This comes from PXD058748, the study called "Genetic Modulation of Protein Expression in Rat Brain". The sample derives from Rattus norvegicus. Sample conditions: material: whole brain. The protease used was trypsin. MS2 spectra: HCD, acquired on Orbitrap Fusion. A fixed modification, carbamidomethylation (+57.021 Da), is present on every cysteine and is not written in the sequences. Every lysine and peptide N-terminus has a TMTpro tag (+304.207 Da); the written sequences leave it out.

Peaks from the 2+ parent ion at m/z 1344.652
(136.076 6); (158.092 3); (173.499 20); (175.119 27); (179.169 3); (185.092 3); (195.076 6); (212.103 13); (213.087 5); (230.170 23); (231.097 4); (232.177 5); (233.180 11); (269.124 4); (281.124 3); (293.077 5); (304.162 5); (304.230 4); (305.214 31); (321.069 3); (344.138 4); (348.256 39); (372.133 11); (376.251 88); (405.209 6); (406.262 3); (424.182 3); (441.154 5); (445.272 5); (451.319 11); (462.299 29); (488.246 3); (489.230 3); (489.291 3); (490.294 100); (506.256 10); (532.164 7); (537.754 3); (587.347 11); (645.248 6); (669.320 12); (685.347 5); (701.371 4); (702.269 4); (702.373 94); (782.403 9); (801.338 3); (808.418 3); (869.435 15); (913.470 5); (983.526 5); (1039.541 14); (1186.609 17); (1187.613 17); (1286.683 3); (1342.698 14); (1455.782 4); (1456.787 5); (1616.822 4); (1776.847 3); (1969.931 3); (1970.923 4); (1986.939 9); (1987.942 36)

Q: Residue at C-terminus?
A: Arginine, symbol R.

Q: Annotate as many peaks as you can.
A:
- 175.119: y1
- 304.162: y2
- 405.209: y3
- 506.256: y4
- 669.320: y5
- 782.403: y6
- 869.435: y7
- 1039.541: y9
- 1186.609: y10
- 1342.698: y12
- 1455.782: y13
- 808.418: y14++
- 1986.939: y17
- 376.251: b1
- 490.294: b2
- 587.347: b3
- 702.373: b4
- 913.470: b6
- 158.092: y1-NH3
- 488.246: y4-H2O
- 489.230: y4-NH3
- 685.347: b4-NH3
- 348.256: a1
- 462.299: a2
- 185.092: int PD-CO
- 212.103: int NP
- 213.087: int PD
- 231.097: int TE
- 321.069: int CC
- 372.133: int PNC
- 424.182: int NPDP
- 532.164: int PNCC
- 645.248: int PNCCL
- 702.269: int PNCCLG
- 136.076: imm Y
- 305.214: whole tag
- 1187.613: y10 isotope
- 1456.787: y13 isotope

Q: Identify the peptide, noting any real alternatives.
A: ANPDPNCCLGVFGLSLYTTER (0.99)

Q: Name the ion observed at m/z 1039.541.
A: It is y9 at m/z 1039.541: the last 9 residues (GLSLYTTER), charge 1+.

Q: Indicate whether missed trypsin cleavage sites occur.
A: None present.